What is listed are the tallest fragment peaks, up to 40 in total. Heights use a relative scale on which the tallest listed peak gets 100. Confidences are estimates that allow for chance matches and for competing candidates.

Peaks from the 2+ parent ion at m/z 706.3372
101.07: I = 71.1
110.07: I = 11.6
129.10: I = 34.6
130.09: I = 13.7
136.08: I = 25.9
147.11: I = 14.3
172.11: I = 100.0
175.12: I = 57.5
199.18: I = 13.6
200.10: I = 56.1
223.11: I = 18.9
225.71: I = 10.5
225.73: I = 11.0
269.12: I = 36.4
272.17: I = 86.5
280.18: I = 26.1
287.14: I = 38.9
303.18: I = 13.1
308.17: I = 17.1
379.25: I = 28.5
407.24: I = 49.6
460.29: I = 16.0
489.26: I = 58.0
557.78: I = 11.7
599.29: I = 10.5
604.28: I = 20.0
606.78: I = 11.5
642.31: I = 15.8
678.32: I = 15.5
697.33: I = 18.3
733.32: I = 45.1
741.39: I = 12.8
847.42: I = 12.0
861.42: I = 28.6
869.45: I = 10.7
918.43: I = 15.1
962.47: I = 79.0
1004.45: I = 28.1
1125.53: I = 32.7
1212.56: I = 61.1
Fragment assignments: 175.12 [y1 +R], 303.18 [y2 +Q], 489.26 [y3 +W], 604.28 [y4 +D], 733.32 [y5 +E], 861.42 [y6 +K], 962.47 [y7 +T], 1125.53 [y8 +Y], 1212.56 [y9 +S], 606.78 [y9++], 642.31 [y10++ +A], 200.10 [b2 +(cam)-AA], 287.14 [b3 +S], 269.12 [b3-H2O], 101.07 [a1], 172.11 [a2], 697.33 [parent-H2O++], 136.08 [Y immonium]
Leading candidate: (cam)-AASYTKEDWQR
Confidence in the match: 0.90
Also possible: n/a
Modifications: carbamidomethylation on the N-terminus | Chemical formula: C61H90N18O21 | Calculated monoisotopic mass: 1410.6528 Da | Intensity explained: 62% | Backbone bonds with an ion: 10 of 10 | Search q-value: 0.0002 | Neutral mass: 1410.660 Da

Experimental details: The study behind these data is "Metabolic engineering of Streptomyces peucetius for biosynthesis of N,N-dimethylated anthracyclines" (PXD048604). In terms of species, the sample is from Streptomyces peucetius subsp. caesius. Digested with trypsin. Fragmentation was carried out by HCD, with Q Exactive HF as the instrument.